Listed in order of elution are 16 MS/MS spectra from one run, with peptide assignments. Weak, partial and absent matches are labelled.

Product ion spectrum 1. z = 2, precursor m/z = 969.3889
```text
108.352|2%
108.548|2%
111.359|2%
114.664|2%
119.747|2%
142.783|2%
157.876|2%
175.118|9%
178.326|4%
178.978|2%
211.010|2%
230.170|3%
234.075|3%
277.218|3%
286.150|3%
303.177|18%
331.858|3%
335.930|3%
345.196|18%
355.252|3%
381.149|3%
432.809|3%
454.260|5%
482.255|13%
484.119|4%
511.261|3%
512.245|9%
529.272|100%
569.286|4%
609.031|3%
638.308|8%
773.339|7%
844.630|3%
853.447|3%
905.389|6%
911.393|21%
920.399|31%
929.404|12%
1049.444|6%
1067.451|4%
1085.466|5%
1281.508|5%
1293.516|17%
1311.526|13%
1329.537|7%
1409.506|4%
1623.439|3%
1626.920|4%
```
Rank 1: [TMT6plex]-DHSS[Phospho]QEGDEDPEQR, confident
Organism: Mus musculus; Neutral mass: 1936.763 Da; Termini: one end was not made by the enzyme
Explained peaks: 175.118 = y1+ | 303.177 = y2+ | 529.272 = y4+ | 773.339 = y6+ | 345.196 = b1+ | 482.255 = b2+ | 569.286 = b3+ | 1409.506 = b10+ | 286.150 = y2-NH3+ | 511.261 = y4-H2O+ | 512.245 = y4-NH3+ | 638.308 = b4-H3PO4+ | 1067.451 = b8-H3PO4+ | 1311.526 = b10-H3PO4+ | 454.260 = a2+ | 920.399 = precursor-H3PO4++ | 230.170 = cleaved tag

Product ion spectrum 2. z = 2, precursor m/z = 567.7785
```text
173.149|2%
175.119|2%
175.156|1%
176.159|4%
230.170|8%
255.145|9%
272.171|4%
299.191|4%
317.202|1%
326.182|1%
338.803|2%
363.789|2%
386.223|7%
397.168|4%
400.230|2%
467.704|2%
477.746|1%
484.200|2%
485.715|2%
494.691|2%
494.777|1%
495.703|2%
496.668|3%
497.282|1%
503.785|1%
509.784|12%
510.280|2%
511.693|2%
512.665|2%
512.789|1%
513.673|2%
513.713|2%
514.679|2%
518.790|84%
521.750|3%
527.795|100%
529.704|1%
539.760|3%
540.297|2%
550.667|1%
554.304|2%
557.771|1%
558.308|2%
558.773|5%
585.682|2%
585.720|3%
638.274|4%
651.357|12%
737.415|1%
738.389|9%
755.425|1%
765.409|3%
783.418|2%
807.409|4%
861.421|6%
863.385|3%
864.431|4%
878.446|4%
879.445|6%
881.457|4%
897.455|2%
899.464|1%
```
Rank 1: [TMT6plex]-S[Phospho]SPGPQPR, fairly confident; or [TMT6plex]-SS[Phospho]PGPQPR, doubtful
Organism: Mus musculus; Neutral mass: 1133.542 Da; Termini: one end was not made by the enzyme
Explained peaks for the leading candidate: 175.119 = y1+ | 272.171 = y2+ | 400.230 = y3+ | 497.282 = y4+ | 554.304 = y5+ | 651.357 = y6+ | 326.182 = y6++ | 738.389 = y7+ | 397.168 = b1+ | 484.200 = b2+ | 638.274 = b4+ | 863.385 = b6+ | 255.145 = y2-NH3+ | 386.223 = b2-H3PO4+ | 540.297 = b4-H3PO4+ | 765.409 = b6-H3PO4+ | 518.790 = precursor-H3PO4++ | 558.773 = precursor-H2O++ | 230.170 = cleaved tag

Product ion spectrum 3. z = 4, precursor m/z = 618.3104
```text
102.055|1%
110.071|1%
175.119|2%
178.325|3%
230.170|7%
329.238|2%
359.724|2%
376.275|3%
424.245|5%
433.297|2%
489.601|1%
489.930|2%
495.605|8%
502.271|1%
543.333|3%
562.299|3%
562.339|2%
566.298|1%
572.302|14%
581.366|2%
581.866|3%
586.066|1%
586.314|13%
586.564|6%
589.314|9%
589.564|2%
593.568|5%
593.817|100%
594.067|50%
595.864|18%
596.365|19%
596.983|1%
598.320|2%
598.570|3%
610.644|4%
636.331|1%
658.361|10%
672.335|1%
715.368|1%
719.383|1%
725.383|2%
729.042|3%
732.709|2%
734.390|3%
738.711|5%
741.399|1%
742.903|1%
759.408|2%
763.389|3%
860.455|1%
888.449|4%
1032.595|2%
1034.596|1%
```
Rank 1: [TMT6plex]-VVDDTEPVRQ[Deamidated]S[Phospho]SEREGK[TMT6plex], tentative; or [TMT6plex]-VVDDTEPVRQS[Phospho]SEREGK[TMT6plex] at M+1, doubtful; or [TMT6plex]-VVDDTEPVRQSS[Phospho]EREGK[TMT6plex] at M+1, doubtful
Neutral mass: 2469.212 Da
Explained peaks for the leading candidate: 376.275 = y1+ | 433.297 = y2+ | 562.339 = y3+ | 359.724 = y4++ | 424.245 = y5++ | 329.238 = b1+ | 543.333 = b3+ | 658.361 = b4+ | 759.408 = b5+ | 888.449 = b6+ | 502.271 = y7-H3PO4++ | 742.903 = y11-H3PO4++ | 741.399 = b5-H2O+ | 763.389 = b12-H3PO4++ | 860.455 = a6+ | 593.817 = precursor-H3PO4++++ | 102.055 = immonium E | 230.170 = cleaved tag | 594.067 = precursor-H3PO4++++ iso1

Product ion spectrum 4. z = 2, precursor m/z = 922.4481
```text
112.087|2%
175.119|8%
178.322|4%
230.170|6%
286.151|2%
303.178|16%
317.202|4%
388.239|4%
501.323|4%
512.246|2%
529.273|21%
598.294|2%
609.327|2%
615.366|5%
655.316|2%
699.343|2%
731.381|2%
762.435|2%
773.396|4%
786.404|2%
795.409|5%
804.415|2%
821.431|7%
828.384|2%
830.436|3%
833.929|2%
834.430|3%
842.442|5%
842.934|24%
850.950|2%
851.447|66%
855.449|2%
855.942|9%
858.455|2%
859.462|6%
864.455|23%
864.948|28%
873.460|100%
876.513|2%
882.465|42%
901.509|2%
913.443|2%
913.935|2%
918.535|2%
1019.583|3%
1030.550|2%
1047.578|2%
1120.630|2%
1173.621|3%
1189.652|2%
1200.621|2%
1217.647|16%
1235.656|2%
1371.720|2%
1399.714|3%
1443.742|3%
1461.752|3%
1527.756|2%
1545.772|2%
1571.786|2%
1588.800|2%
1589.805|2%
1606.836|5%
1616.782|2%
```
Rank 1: [TMT6plex]-SALNFRETS[Phospho]PEQR, confident
Organism: Mus musculus; Neutral mass: 1842.882 Da; Termini: one end was not made by the enzyme
Explained peaks: 175.119 = y1+ | 303.178 = y2+ | 529.273 = y4+ | 317.202 = b1+ | 388.239 = b2+ | 501.323 = b3+ | 615.366 = b4+ | 762.435 = b5+ | 918.535 = b6+ | 1047.578 = b7+ | 286.151 = y2-NH3+ | 512.246 = y4-NH3+ | 598.294 = y5-H3PO4+ | 699.343 = y6-H3PO4+ | 828.384 = y7-H3PO4+ | 901.509 = b6-NH3+ | 1030.550 = b7-NH3+ | 1217.647 = b9-H3PO4+ | 609.327 = b9-H3PO4++ | 1443.742 = b11-H3PO4+ | 786.404 = b12-H3PO4++ | 1019.583 = a7+ | 873.460 = precursor-H3PO4++ | 913.443 = precursor-H2O++ | 913.935 = precursor-NH3++ | 112.087 = immonium R-NH3 | 230.170 = cleaved tag

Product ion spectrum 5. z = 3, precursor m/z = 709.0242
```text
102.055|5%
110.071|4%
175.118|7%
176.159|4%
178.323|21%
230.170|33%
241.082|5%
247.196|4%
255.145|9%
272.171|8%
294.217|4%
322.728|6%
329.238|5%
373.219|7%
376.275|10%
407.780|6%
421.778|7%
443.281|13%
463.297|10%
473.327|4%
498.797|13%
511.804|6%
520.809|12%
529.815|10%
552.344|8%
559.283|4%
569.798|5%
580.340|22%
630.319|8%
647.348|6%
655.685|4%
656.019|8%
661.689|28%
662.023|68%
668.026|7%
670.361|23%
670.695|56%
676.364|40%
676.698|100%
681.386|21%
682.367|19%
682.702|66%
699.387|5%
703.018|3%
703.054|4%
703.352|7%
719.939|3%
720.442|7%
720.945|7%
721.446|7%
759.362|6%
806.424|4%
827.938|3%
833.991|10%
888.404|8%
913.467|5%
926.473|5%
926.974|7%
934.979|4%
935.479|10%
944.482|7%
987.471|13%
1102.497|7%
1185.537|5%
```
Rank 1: [TMT6plex]-K[TMT6plex]GPTT[Phospho]DVEEAGQTPR at M+1, doubtful
Neutral mass: 2124.051 Da (M+1 peak)
Explained peaks: 175.118 = y1+ | 272.171 = y2+ | 373.219 = y3+ | 294.217 = b1++ | 322.728 = b2++ | 421.778 = b4++ | 569.798 = b6++ | 255.145 = y2-NH3+ | 463.297 = b5-H3PO4++ | 520.809 = b6-H3PO4++ | 699.387 = b9-H3PO4++ | 703.018 = precursor-NH3+++ | 102.055 = immonium E | 230.170 = cleaved tag | 703.352 = precursor-NH3+++ iso1

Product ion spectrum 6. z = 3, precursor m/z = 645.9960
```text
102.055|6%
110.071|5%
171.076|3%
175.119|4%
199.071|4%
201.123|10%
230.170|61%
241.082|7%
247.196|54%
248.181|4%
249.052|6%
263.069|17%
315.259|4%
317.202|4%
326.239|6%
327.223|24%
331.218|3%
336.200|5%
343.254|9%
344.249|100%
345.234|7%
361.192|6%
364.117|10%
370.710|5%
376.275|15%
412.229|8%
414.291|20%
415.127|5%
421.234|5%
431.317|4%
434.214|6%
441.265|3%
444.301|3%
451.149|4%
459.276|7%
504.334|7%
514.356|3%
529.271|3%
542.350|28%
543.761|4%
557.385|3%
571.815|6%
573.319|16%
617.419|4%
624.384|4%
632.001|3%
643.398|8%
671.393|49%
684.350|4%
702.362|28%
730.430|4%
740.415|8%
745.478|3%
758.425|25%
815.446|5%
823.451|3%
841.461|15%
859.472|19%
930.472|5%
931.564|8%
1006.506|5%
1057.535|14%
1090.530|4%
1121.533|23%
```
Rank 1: none found
Neutral mass: 1934.966 Da

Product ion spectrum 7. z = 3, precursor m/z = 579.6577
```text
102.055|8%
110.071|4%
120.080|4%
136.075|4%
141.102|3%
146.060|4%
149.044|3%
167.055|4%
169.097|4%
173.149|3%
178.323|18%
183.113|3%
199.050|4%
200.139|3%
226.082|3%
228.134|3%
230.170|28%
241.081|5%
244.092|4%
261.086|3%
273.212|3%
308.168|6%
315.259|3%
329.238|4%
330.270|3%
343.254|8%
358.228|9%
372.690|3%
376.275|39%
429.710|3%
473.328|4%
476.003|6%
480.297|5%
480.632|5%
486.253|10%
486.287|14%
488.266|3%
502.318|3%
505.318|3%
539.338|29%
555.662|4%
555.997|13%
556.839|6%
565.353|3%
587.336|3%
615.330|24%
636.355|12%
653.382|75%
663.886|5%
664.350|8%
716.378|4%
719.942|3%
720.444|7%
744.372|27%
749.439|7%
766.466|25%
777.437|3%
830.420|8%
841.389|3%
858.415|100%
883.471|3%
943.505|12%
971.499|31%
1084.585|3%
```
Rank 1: [TMT6plex]-QQEQ[Deamidated]NIINYK[TMT6plex], confident
Organism: Mus musculus; Neutral mass: 1735.951 Da
Explained peaks: 376.275 = y1+ | 539.338 = y2+ | 653.382 = y3+ | 766.466 = y4+ | 358.228 = b1+ | 486.287 = b2+ | 615.330 = b3+ | 744.372 = b4+ | 858.415 = b5+ | 971.499 = b6+ | 1084.585 = b7+ | 636.355 = y3-NH3+ | 749.439 = y4-NH3+ | 841.389 = b5-NH3+ | 587.336 = a3+ | 716.378 = a4+ | 830.420 = a5+ | 943.505 = a6+ | 200.139 = int(NI-CO) | 228.134 = int(NI) | 244.092 = int(Q[Deamidated]N) | 102.055 = immonium E | 136.075 = immonium Y | 230.170 = cleaved tag

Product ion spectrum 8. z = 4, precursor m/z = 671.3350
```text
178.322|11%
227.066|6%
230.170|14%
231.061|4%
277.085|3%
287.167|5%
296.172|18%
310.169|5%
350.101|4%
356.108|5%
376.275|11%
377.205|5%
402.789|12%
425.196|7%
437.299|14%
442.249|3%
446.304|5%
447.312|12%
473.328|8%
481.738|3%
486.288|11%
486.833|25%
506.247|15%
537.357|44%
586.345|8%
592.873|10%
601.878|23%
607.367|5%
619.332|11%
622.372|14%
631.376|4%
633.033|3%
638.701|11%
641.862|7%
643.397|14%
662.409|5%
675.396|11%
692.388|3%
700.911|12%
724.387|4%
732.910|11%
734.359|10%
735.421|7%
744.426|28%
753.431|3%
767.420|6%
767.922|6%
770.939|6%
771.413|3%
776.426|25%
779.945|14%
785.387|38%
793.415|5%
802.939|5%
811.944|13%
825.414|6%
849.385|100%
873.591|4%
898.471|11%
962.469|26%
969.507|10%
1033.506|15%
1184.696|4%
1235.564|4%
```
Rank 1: [TMT6plex]-M[Oxidation]EIDDMASN[Deamidated]IET[Phospho]VSK[TMT6plex]SK[TMT6plex], doubtful; or [TMT6plex]-M[Oxidation]EIDDMAS[Phospho]NIETVSK[TMT6plex]SK[TMT6plex] at M+1, doubtful; or [TMT6plex]-M[Oxidation]EIDDMASNIETVS[Phospho]K[TMT6plex]SK[TMT6plex] at M+1, doubtful; or [TMT6plex]-M[Oxidation]EIDDMASNIETVSK[TMT6plex]S[Phospho]K[TMT6plex] at M+1, doubtful
Neutral mass: 2681.311 Da
Explained peaks for the leading candidate: 376.275 = y1+ | 377.205 = b1+ | 506.247 = b2+ | 619.332 = b3+ | 734.359 = b4+ | 849.385 = b5+ | 442.249 = b2-CH4SO+ | 785.387 = b5-CH4SO+ | 230.170 = cleaved tag

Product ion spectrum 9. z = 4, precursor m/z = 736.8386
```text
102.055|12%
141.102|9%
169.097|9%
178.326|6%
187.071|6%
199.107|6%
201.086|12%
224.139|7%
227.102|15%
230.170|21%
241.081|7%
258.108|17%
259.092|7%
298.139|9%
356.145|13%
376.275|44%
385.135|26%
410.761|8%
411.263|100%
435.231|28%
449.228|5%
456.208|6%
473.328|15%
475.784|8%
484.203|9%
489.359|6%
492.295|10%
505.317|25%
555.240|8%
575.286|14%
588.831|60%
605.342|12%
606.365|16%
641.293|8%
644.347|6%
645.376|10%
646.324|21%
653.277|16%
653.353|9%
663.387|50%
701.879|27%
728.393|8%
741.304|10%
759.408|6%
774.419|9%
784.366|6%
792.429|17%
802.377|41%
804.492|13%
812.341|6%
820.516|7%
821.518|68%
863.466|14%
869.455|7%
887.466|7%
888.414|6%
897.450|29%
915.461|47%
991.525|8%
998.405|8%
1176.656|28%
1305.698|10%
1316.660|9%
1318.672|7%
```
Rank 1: [TMT6plex]-SEEASS[Phospho]LPN[Deamidated]GDVAGEAEGAAEGTEK[TMT6plex], leaning; or [TMT6plex]-SEEAS[Phospho]SLPNGDVAGEAEGAAEGTEK[TMT6plex] at M+1, doubtful; or [TMT6plex]-SEEASS[Phospho]LPNGDVAGEAEGAAEGTEK[TMT6plex] at M+1, doubtful
Organism: Mus musculus; Neutral mass: 2943.325 Da
Explained peaks for the leading candidate: 376.275 = y1+ | 505.317 = y2+ | 606.365 = y3+ | 663.387 = y4+ | 792.429 = y5+ | 863.466 = y6+ | 991.525 = y8+ | 575.286 = b3+ | 646.324 = b4+ | 645.376 = y4-H2O+ | 774.419 = y5-H2O+ | 802.377 = b6-H3PO4+ | 915.461 = b7-H3PO4+ | 258.108 = int(AGE) | 385.135 = int(PN[Deamidated]GD) | 484.203 = int(PN[Deamidated]GDV) | 555.240 = int(PN[Deamidated]GDVA) | 102.055 = immonium E | 230.170 = cleaved tag

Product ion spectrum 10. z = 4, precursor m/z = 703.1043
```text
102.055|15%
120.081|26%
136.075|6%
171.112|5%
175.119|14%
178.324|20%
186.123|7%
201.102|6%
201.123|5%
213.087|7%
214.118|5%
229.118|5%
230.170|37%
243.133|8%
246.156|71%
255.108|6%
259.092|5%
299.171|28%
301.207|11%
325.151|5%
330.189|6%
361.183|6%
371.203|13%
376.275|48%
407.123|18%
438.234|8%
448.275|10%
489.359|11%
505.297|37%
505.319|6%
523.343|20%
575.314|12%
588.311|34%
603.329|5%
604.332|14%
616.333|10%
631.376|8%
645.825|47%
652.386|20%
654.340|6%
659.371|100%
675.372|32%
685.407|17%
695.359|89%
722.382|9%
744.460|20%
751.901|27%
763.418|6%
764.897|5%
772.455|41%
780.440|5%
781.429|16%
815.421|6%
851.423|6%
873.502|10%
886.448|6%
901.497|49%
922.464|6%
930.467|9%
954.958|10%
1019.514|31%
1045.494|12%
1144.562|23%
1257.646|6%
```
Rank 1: [TMT6plex]-AFGPGLEPTGC[Methylthio]IVDRPAEFTIDAR at M+2, confident
Organism: Mus musculus; Neutral mass: 2808.388 Da (M+2 peak)
Explained peaks: 175.119 = y1+ | 246.156 = y2+ | 361.183 = y3+ | 575.314 = y5+ | 722.382 = y6+ | 851.423 = y7+ | 922.464 = y8+ | 1019.514 = y9+ | 588.311 = y10++ | 645.825 = y11++ | 695.359 = y12++ | 751.901 = y13++ | 301.207 = b1+ | 448.275 = b2+ | 505.297 = b3+ | 659.371 = b5+ | 772.455 = b6+ | 901.497 = b7+ | 631.376 = a5+ | 744.460 = a6+ | 873.502 = a7+ | 171.112 = int(GL) | 201.123 = int(ID-CO) | 229.118 = int(ID) | 243.133 = int(LE) | 371.203 = int(VDR) | 102.055 = immonium E | 120.081 = immonium F | 230.170 = cleaved tag

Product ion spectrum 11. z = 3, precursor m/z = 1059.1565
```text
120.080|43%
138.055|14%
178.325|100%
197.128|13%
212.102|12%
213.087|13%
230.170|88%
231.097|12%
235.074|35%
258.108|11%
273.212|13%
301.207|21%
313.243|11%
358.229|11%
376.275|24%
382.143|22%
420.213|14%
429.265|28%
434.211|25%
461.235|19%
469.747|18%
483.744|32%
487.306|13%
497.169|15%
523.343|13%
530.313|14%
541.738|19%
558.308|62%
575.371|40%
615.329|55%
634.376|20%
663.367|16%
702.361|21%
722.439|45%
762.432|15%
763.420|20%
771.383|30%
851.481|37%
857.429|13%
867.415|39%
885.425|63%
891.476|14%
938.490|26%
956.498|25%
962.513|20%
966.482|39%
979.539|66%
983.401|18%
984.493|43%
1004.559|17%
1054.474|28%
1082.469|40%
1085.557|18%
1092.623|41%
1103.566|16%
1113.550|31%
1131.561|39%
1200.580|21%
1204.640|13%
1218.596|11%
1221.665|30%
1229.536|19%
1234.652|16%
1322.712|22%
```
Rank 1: [TMT6plex]-AGAEGSS[Phospho]NVFSM[Oxidation]FDQTQIQEFK[TMT6plex]EA, fairly confident
Organism: Mus musculus; Neutral mass: 3174.448 Da; Termini: one end was not made by the enzyme
Explained peaks: 1221.665 = y8+ | 1322.712 = y9+ | 301.207 = b1+ | 358.229 = b2+ | 429.265 = b3+ | 558.308 = b4+ | 615.329 = b5+ | 702.361 = b6+ | 983.401 = b8+ | 1082.469 = b9+ | 1229.536 = b10+ | 962.513 = y6-H2O+ | 1204.640 = y8-NH3+ | 771.383 = b7-H3PO4+ | 885.425 = b8-H3PO4+ | 984.493 = b9-H3PO4+ | 1131.561 = b10-H3PO4+ | 1218.596 = b11-H3PO4+ | 273.212 = a1+ | 530.313 = a4+ | 1054.474 = a9+ | 258.108 = int(GAE) | 382.143 = int(FSM[Oxidation]) | 497.169 = int(SM[Oxidation]FD) | 634.376 = int(EFK[TMT6plex]) | 762.432 = int(QEFK[TMT6plex]) | 763.420 = int(EFK[TMT6plex]E) | 120.080 = immonium F | 230.170 = cleaved tag

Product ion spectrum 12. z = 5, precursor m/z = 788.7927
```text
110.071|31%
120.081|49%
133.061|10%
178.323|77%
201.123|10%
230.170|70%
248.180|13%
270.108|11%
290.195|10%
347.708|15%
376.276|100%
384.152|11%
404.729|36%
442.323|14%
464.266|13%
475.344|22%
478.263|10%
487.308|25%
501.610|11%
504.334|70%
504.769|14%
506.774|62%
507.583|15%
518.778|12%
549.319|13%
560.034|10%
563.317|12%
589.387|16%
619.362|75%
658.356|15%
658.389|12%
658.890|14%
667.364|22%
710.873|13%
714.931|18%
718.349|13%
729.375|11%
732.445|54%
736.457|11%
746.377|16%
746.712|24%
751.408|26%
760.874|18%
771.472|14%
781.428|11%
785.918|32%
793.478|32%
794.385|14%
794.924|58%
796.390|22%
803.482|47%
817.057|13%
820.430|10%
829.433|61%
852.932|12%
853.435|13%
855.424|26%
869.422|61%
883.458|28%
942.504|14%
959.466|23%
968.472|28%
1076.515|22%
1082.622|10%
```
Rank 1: [TMT6plex]-SNPSHQRPLSPASC[Methylthio]PTFS[Phospho]LNSLASSTLALDQK[TMT6plex] at M+1, doubtful; or [TMT6plex]-SNPSHQRPLSPASC[Methylthio]PTFS[Phospho]LN[Deamidated]SLASSTLALDQK[TMT6plex], doubtful; or [TMT6plex]-SNPSHQRPLSPASC[Methylthio]PT[Phospho]FSLNSLASSTLALDQK[TMT6plex] at M+1, doubtful
Neutral mass: 3938.927 Da (M+1 peak)
Explained peaks for the leading candidate: 376.276 = y1+ | 504.334 = y2+ | 619.362 = y3+ | 732.445 = y4+ | 803.482 = y5+ | 518.778 = b7++ | 667.364 = b10++ | 751.408 = b12++ | 794.924 = b13++ | 869.422 = b14++ | 968.472 = b16++ | 487.308 = y2-NH3+ | 658.356 = b10-H2O++ | 785.918 = b13-H2O++ | 959.466 = b16-H2O++ | 1076.515 = b18-H3PO4++ | 201.123 = int(LS) | 110.071 = immonium H | 120.081 = immonium F | 230.170 = cleaved tag

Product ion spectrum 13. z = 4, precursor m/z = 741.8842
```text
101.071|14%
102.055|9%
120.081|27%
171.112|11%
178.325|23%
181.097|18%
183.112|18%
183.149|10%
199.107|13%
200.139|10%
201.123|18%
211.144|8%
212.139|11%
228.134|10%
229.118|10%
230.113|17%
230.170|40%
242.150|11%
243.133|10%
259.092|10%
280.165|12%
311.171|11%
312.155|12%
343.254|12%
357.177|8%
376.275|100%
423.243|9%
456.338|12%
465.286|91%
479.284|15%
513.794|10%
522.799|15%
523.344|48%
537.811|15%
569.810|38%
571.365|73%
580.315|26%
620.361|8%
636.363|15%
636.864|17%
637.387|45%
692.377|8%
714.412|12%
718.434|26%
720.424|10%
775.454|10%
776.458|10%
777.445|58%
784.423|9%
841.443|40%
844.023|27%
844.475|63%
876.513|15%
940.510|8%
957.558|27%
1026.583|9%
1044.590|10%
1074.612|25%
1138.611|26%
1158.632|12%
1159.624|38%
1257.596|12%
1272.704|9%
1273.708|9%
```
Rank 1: [TMT6plex]-LLDFGS[Phospho]LSNLQVTQPTVGM[Oxidation]NFK[TMT6plex] at M+1, confident
Organism: Mus musculus; Neutral mass: 2963.508 Da (M+1 peak)
Explained peaks: 376.275 = y1+ | 523.344 = y2+ | 637.387 = y3+ | 784.423 = y4+ | 841.443 = y5+ | 940.510 = y6+ | 1138.611 = y8+ | 569.810 = y8++ | 343.254 = b1+ | 456.338 = b2+ | 571.365 = b3+ | 718.434 = b4+ | 775.454 = b5+ | 620.361 = y3-NH3+ | 720.424 = y4-CH4SO+ | 777.445 = y5-CH4SO+ | 876.513 = y6-CH4SO+ | 1074.612 = y8-CH4SO+ | 537.811 = y8-CH4SO++ | 844.475 = b6-H3PO4+ | 957.558 = b7-H3PO4+ | 1044.590 = b8-H3PO4+ | 1158.632 = b9-H3PO4+ | 171.112 = int(PT-CO) | 181.097 = int(PT-H2O) | 183.112 = int(LS-H2O) | 199.107 = int(PT) | 200.139 = int(NL-CO) | 201.123 = int(LS) | 228.134 = int(NL) | 229.118 = int(LD) | 230.113 = int(TQ) | 242.150 = int(LQ) | 101.071 = immonium Q | 120.081 = immonium F | 230.170 = cleaved tag | 776.458 = b5+ iso1

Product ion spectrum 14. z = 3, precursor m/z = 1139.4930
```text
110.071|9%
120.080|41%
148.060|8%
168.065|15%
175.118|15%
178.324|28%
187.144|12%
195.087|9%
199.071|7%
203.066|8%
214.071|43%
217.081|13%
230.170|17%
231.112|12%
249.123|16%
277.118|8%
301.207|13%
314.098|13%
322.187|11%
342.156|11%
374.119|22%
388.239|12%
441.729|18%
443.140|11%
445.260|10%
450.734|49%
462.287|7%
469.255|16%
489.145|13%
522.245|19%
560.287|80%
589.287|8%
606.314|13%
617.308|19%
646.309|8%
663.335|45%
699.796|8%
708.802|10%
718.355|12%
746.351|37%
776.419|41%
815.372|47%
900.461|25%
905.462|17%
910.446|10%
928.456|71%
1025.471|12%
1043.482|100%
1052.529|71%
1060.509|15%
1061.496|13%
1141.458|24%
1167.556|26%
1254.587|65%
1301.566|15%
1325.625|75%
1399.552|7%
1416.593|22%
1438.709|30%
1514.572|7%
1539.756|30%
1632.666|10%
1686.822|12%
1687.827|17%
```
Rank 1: [TMT6plex]-ASGDGES[Phospho]LDEDSEFTLASDFEIGHFFRE, fairly confident
Organism: Mus musculus; Neutral mass: 3415.457 Da; Termini: one end was not made by the enzyme
Explained peaks: 148.060 = y1+ | 905.462 = y7+ | 301.207 = b1+ | 388.239 = b2+ | 445.260 = b3+ | 560.287 = b4+ | 617.308 = b5+ | 746.351 = b6+ | 1141.458 = b9+ | 815.372 = b7-H3PO4+ | 928.456 = b8-H3PO4+ | 1043.482 = b9-H3PO4+ | 718.355 = a6+ | 342.156 = int(GHF) | 110.071 = immonium H | 120.080 = immonium F | 230.170 = cleaved tag

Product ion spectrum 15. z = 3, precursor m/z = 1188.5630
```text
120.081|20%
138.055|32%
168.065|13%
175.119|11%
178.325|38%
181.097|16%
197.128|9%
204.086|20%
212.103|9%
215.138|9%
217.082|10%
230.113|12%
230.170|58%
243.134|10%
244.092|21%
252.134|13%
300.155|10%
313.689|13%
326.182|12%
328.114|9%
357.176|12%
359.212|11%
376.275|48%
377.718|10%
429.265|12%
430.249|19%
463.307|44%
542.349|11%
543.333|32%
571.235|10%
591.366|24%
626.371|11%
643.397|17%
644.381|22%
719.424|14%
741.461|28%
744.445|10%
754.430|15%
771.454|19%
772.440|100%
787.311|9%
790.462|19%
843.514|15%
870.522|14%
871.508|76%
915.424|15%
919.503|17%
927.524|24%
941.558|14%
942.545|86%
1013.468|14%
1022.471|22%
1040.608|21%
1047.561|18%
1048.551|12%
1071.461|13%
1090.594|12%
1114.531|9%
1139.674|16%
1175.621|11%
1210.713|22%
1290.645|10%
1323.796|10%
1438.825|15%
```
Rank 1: [TMT6plex]-VRSTEEEEAT[Phospho]ES[Phospho]GTEVDLAVLADLALTPAR at M+2, doubtful; or [TMT6plex]-VRSTEEEEATES[Phospho]GT[Phospho]EVDLAVLADLALTPAR at M+2, doubtful; or [TMT6plex]-VRSTEEEEAT[Phospho]ESGT[Phospho]EVDLAVLADLALTPAR at M+2, doubtful; or [TMT6plex]-VRS[Phospho]TEEEEATES[Phospho]GTEVDLAVLADLALTPAR at M+2, doubtful
Neutral mass: 3562.667 Da (M+2 peak)
Explained peaks for the leading candidate: 175.119 = y1+ | 741.461 = y7+ | 927.524 = y9+ | 1040.608 = y10+ | 1139.674 = y11+ | 1210.713 = y12+ | 1323.796 = y13+ | 1438.825 = y14+ | 326.182 = y3-NH3+ | 230.170 = cleaved tag

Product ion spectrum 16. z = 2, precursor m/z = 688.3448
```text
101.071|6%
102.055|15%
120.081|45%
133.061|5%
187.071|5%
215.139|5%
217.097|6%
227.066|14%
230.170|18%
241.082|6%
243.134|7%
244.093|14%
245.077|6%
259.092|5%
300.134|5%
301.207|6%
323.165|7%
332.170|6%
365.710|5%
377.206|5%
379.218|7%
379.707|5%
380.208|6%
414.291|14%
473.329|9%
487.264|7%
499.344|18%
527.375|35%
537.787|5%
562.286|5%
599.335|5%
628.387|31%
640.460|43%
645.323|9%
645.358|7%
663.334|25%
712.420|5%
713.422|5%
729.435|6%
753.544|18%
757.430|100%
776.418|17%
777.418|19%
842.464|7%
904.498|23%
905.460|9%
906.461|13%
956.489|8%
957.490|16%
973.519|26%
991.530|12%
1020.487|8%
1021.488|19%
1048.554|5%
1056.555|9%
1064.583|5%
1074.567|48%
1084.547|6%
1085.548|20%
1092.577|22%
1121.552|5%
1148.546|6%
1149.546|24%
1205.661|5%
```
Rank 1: [TMT6plex]-ALLLLC[Methylthio]GGED[Dehydrated]D, doubtful; or [TMT6plex]-ALLLLC[Methylthio]GGEDD[Dehydrated], doubtful; or [TMT6plex]-ALLLLC[Methylthio]GGE[Dehydrated]DD, doubtful
Neutral mass: 1374.675 Da
Explained peaks for the leading candidate: 301.207 = b1+ | 414.291 = b2+ | 527.375 = b3+ | 640.460 = b4+ | 753.544 = b5+ | 102.055 = immonium E | 230.170 = cleaved tag

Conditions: Organism(s): Mus musculus. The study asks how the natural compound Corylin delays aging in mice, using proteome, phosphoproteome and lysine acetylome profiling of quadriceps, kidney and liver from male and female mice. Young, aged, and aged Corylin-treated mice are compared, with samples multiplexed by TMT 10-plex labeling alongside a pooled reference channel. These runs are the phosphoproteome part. Experimental condition: strain: C57BL/6J; material: quadriceps muscle; extract: TiO2 phosphopeptide enrichment (acetyl-lysine flow-through); sex: female; mixed groups: young, aged, aged + Corylin, pooled reference. Cleaved with trypsin. What were the spectra measured on? Orbitrap Fusion Lumos.